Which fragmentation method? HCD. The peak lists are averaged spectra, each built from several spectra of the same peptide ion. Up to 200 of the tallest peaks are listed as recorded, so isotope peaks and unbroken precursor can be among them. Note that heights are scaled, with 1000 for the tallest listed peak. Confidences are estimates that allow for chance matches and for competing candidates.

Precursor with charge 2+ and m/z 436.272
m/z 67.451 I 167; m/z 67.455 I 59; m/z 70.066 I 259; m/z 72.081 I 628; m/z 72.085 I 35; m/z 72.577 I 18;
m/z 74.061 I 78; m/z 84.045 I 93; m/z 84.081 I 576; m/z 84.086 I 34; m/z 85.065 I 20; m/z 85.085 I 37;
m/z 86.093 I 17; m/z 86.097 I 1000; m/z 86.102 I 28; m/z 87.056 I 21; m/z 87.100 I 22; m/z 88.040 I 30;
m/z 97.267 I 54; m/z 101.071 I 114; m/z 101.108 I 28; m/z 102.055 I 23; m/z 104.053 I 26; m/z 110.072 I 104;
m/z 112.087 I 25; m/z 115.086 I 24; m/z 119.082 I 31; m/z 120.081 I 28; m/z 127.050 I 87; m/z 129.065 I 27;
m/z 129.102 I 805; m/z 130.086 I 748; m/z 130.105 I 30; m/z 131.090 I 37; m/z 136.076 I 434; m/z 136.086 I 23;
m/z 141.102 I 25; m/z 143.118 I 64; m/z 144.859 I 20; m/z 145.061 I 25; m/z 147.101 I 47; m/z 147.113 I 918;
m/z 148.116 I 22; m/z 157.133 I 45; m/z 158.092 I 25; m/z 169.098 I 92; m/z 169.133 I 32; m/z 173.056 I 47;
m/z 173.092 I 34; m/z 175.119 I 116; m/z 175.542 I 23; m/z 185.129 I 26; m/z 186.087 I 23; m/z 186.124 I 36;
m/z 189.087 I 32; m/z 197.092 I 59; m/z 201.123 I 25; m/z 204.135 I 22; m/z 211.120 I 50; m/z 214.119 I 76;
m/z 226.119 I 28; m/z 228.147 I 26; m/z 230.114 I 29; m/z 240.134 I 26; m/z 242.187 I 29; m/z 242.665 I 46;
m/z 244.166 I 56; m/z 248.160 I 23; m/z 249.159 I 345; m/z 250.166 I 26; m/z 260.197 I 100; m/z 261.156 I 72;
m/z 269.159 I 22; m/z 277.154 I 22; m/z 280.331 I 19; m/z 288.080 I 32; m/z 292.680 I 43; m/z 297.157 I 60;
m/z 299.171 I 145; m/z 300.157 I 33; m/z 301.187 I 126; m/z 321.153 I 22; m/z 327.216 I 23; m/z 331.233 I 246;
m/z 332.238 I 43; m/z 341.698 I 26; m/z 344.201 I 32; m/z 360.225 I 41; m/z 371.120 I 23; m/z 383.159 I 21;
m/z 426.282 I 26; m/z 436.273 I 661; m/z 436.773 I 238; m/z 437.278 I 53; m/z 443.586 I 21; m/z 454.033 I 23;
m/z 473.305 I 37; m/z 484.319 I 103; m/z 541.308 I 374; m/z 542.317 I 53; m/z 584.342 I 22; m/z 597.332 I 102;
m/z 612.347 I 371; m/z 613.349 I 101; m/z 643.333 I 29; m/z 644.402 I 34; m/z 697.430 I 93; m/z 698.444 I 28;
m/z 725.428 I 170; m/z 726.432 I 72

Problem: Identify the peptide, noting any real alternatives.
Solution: ARVVDALK
Probability: 0.99
Close rivals: none

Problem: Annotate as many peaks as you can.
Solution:
- 86.097: immonium L/I
- 147.113: y1
- 129.102: y1-H2O
- 130.086: y1-NH3
- 436.273: parent²⁺
- 72.081: immonium V
- 84.081: immonium K-NH3
- 541.308: b5
- 612.347: b6
- 331.233: y3
- 436.773: parent²⁺ isotope
- 725.428: b7
- 613.349: b6 isotope
- 260.197: y2
- 697.430: a7
- 726.432: b7 isotope
- 437.278: parent²⁺ 2nd isotope
- 542.317: b5 isotope
- 211.120: b2-NH3
- 157.133: int AL-CO
- 332.238: y3 isotope
- 85.085: immonium K-NH3 isotope
- 131.090: y1-NH3 isotope
- 644.402: y6
- 300.157: int DAL
- 130.105: y1-H2O isotope
- 88.040: immonium D
- 242.187: y2-H2O
- 101.108: immonium K
- 698.444: a7 isotope
- 228.147: b2
- 185.129: int AL
- 426.282: b4
- 112.087: immonium R-NH3
- 327.216: b3
- 87.100: immonium L/I isotope
- 584.342: a6
- 148.116: y1 isotope